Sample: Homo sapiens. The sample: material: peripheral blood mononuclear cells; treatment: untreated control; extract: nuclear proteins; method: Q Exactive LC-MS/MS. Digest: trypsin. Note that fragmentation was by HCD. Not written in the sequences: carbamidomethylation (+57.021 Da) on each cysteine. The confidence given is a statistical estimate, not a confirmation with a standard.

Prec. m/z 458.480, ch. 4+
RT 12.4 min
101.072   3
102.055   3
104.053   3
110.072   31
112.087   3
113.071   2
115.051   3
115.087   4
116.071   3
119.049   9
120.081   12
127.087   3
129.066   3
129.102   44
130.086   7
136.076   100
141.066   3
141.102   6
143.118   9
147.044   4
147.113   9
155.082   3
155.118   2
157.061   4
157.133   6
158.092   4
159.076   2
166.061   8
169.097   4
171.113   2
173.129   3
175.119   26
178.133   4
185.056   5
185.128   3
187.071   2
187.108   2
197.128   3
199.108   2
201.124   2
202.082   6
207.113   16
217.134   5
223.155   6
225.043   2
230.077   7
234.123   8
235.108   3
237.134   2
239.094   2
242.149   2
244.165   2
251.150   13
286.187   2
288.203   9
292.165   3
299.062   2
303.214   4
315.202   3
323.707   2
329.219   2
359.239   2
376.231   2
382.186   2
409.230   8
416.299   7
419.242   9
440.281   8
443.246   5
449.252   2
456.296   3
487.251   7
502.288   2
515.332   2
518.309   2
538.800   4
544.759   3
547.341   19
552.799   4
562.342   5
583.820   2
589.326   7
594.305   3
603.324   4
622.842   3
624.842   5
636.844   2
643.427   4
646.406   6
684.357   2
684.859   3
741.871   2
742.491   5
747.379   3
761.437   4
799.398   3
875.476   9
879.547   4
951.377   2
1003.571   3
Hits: {"YANNSNYKNDVMIRK via the M+1 peak": "favoured, 80%", "YANN(deam)SNYKNDVMIRK": "outside chance, 5%"}
Matched peaks (best match): {"104.053": "imm(M)", "112.087": "imm(R-NH3)", "129.102": "y1-H2O", "130.086": "y1-NH3", "136.076": "imm(Y)", "147.113": "y1", "207.113": "a2", "235.108": "b2", "286.187": "y2-NH3", "303.214": "y2", "323.707": "y5^2", "416.299": "y3", "502.288": "y8^2", "547.341": "y4", "583.820": "y9^2", "646.406": "y5", "684.357": "y11^2", "684.859": "y11^2 isotope", "761.437": "y6", "875.476": "y7", "1003.571": "y8"}